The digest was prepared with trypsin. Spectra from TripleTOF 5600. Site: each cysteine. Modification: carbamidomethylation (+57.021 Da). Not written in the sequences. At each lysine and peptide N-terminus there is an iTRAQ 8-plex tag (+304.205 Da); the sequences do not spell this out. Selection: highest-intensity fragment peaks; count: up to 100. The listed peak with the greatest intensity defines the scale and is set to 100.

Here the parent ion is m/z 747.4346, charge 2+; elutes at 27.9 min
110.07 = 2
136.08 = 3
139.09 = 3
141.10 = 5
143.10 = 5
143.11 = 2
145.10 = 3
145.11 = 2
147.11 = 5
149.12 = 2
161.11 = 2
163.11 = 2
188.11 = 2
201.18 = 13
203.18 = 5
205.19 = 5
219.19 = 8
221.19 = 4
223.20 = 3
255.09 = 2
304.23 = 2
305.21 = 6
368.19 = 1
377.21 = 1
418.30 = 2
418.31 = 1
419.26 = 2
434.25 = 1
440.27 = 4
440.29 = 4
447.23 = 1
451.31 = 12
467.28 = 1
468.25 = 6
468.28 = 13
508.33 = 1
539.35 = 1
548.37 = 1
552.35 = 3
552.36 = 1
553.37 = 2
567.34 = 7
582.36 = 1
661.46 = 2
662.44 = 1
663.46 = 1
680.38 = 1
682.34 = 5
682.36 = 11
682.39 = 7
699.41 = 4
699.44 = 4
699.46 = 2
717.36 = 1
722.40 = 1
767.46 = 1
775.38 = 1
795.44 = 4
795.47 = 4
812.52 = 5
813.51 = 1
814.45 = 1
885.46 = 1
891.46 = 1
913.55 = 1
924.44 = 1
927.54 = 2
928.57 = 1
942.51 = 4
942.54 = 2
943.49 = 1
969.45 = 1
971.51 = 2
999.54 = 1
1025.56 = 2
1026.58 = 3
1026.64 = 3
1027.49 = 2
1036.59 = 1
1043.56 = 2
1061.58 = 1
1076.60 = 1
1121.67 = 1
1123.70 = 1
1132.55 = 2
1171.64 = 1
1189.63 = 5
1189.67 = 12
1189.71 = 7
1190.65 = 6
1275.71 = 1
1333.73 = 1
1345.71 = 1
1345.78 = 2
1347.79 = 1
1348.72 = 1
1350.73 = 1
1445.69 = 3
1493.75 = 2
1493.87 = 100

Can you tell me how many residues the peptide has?
Its length is 7 residues.

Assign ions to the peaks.
552.36 [y2], 699.44 [y3], 812.52 [y4], 927.54 [y5], 468.28 [b1], 567.34 [b2], 682.36 [b3], 795.47 [b4], 942.51 [b5], 1043.56 [b6], 1025.56 [b6-H2O], 440.29 [a1], 539.35 [a2], 767.46 [a4], 1493.87 [precursor], 136.08 [immonium Y], 305.21 [intact tag]

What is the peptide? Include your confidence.
YVDIFTK (almost certain, 99%)

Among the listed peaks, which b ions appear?
b1, b2, b3, b4, b5 and b6.

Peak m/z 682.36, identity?
The identity of the m/z 682.36 peak is b3: the first 3 residues (YVD), charge 1+.

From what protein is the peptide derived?
glutathione transferase (Ahy_B06g082149, A0A444YMV2), residues 125 to 131.